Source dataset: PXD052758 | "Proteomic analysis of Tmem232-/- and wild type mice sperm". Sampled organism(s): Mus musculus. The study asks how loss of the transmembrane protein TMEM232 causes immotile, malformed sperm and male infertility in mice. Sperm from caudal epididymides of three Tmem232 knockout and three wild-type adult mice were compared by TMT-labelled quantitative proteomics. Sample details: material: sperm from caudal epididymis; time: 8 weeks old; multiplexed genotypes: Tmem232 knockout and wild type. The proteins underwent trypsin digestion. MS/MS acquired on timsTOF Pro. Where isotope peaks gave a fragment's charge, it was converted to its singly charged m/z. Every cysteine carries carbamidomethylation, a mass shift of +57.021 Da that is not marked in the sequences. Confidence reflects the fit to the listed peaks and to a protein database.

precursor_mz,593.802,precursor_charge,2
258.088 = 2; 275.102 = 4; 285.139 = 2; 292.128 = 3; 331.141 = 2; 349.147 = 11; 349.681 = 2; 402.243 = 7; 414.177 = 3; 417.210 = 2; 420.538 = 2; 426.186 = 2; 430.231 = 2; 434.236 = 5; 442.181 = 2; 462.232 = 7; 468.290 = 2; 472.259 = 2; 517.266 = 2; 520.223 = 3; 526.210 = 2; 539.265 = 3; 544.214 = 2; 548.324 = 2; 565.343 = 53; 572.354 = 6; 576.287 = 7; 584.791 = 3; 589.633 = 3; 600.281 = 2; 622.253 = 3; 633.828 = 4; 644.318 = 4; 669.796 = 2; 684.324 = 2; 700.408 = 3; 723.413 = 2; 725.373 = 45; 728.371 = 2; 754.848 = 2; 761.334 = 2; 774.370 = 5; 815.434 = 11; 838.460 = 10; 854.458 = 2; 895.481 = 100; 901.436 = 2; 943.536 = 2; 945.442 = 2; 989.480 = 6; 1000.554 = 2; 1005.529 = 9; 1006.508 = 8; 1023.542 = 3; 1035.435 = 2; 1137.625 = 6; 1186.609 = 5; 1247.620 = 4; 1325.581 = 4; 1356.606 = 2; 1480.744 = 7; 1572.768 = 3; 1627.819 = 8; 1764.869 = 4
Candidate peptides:
  YQGLCPPVPR | 99%
Mods: only the fixed ones
Formula: C53H83N15O14S
Calculated mass: 1185.5965 Da
Share of listed intensity explained: 61%
Bonds covered: 6 of 9
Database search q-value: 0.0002
What each peak is:
m/z 258.09: CP internal
m/z 275.10: b2-NH3
m/z 292.13: b2
m/z 331.14: b3-H2O
m/z 349.15: b3
m/z 434.24: a4
m/z 462.23: b4
m/z 468.29: y4
m/z 548.32: y5-NH3
m/z 565.34: y5
m/z 584.79: p-H2O^2
m/z 725.37: y6
m/z 838.46: y7
m/z 895.48: y8
m/z 1006.51: y9-NH3
m/z 1023.54: y9